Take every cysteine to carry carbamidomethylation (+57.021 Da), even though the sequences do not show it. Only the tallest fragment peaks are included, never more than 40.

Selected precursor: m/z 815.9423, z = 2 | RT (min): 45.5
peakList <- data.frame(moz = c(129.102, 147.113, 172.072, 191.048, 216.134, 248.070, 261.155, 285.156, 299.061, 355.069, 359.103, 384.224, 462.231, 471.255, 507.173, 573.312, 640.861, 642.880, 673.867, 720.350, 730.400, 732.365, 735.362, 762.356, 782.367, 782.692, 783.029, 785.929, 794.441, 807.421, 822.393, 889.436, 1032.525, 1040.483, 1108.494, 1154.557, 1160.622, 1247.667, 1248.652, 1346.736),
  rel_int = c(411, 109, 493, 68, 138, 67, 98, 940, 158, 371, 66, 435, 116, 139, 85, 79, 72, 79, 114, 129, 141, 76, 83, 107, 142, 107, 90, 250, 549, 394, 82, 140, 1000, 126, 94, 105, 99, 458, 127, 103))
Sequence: (+43.01)-QLVSKPLSSSVSNNK
Match probability: 99%
Modified residues: carbamylation on the N-terminus
Precursor error: +0.9 ppm
Explained intensity: 62%
Bonds covered: 10 of 14
Protein: YTH domain-containing protein 1 (YTHDC1, Q96MU7)
Precursor neutral mass: 1629.870 Da
Annotated peaks:
y1-H2O: 129.10
y1: 147.11
b1: 172.07
internal SK: 216.13
y2: 261.16
b2: 285.16
b3: 384.22
y4: 462.23
b4: 471.26
y13^2+: 673.87
y7: 735.36
p-NH3^2+: 807.42
y8: 822.39
y10: 1032.53
y11: 1160.62
y12: 1247.67
y13: 1346.74

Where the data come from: The sample was prepared from Homo sapiens. The digesting enzyme was trypsin. Fragmentation type: HCD.